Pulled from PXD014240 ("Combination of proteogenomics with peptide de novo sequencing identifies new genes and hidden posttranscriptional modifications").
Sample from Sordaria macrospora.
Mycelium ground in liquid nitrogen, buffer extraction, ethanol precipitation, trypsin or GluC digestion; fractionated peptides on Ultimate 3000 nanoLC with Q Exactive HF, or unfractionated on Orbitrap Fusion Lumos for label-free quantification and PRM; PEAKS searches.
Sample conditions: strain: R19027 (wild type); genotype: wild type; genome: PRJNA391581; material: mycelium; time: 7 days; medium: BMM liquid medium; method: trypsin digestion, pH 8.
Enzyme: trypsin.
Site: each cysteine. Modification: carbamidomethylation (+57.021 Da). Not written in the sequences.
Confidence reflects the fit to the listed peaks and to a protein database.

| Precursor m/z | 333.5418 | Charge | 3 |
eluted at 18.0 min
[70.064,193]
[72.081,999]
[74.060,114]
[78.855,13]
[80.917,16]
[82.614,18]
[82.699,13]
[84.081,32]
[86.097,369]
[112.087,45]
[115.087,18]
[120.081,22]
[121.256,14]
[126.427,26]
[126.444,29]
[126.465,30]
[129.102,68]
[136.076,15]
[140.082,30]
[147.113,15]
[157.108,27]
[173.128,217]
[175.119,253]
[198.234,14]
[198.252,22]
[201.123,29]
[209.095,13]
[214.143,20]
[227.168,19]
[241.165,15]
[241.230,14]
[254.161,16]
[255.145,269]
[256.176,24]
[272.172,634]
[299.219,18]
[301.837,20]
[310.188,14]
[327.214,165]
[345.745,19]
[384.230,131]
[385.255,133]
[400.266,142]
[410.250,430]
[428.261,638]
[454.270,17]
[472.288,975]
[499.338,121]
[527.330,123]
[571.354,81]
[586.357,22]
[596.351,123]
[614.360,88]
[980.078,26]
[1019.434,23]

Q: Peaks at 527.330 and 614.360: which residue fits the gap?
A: The observed gap, 87.030, agrees with the residue mass of serine (S), 87.032.

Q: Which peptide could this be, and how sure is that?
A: RVATVSLPR (confident, 99%)

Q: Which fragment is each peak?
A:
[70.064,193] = imm P
[72.081,999] = imm V
[74.060,114] = imm T
[78.855,13] = unassigned
[80.917,16] = unassigned
[82.614,18] = unassigned
[82.699,13] = unassigned
[84.081,32] = unassigned
[86.097,369] = imm L/I
[112.087,45] = imm R-NH3
[115.087,18] = unassigned
[120.081,22] = b2-NH3++
[121.256,14] = unassigned
[126.427,26] = unassigned
[126.444,29] = unassigned
[126.465,30] = unassigned
[129.102,68] = unassigned
[136.076,15] = unassigned
[140.082,30] = unassigned
[147.113,15] = unassigned
[157.108,27] = y1-H2O
[173.128,217] = internal TV-CO
[175.119,253] = y1
[198.234,14] = unassigned
[198.252,22] = unassigned
[201.123,29] = internal TV
[209.095,13] = unassigned
[214.143,20] = unassigned
[227.168,19] = unassigned
[241.165,15] = unassigned
[241.230,14] = unassigned
[254.161,16] = y2-H2O
[255.145,269] = y2-NH3
[256.176,24] = b2
[272.172,634] = y2
[299.219,18] = a3
[301.837,20] = unassigned
[310.188,14] = b3-NH3
[327.214,165] = b3
[345.745,19] = unassigned
[384.230,131] = unassigned
[385.255,133] = y3
[400.266,142] = a4
[410.250,430] = b4-H2O
[428.261,638] = b4
[454.270,17] = unassigned
[472.288,975] = y4
[499.338,121] = a5
[527.330,123] = b5
[571.354,81] = y5
[586.357,22] = unassigned
[596.351,123] = b6-H2O
[614.360,88] = b6
[980.078,26] = unassigned
[1019.434,23] = unassigned